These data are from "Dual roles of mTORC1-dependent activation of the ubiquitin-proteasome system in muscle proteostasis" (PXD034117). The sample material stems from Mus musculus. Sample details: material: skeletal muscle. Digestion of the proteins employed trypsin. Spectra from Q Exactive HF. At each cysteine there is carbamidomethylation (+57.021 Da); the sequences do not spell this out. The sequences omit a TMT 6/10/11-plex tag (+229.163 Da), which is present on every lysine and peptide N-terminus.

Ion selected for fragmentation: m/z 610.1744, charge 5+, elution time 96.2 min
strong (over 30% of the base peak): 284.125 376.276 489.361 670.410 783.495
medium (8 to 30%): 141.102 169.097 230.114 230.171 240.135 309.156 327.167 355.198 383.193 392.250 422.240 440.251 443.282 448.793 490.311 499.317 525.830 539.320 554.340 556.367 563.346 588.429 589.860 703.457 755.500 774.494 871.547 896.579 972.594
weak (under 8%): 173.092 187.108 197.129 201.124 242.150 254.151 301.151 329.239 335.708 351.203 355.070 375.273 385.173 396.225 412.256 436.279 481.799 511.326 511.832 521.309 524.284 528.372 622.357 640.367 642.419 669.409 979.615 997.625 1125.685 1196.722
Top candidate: VGGINLLTAGALAGVPAASLVTPADVIK (confidence 99%)
Mass error: +4.9 ppm | Share of listed intensity explained: 75% | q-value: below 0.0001 | Source protein: Electrogenic aspartate/glutamate antiporter SLC25A12, mitochondrial (Slc25a12, Q8BH59) | Protein positions: 516-543 | Order not shown by the fragments: A9-G10, L12-V21
Fragment assignments: 376.276: y1, 489.361: y2, 588.429: y3, 703.457: y4, 774.494: y5, 871.547: y6, 436.279: y6^2+, 972.594: y7, 329.239: b1, 443.282: b3, 556.367: b4, 670.410: b5, 783.495: b6, 896.579: b7, 997.625: b8, 1125.685: b10, 1196.722: b11, 979.615: b8-18, 528.372: a4, 642.419: a5, 755.500: a6, 141.102: internal PA-28, 169.097: internal PA, 173.092: internal TA, 197.129: internal VP, 201.124: internal SL, 230.114: internal TAG, 240.135: internal PAA, 242.150: internal GAL, 254.151: internal GVP, 284.125: internal PAD, 301.151: internal TAGA, 327.167: internal PAAS, 383.193: internal PADV, 385.173: internal TPAD, 440.251: internal PAASL, 539.320: internal PAASLV, 230.171: intact tag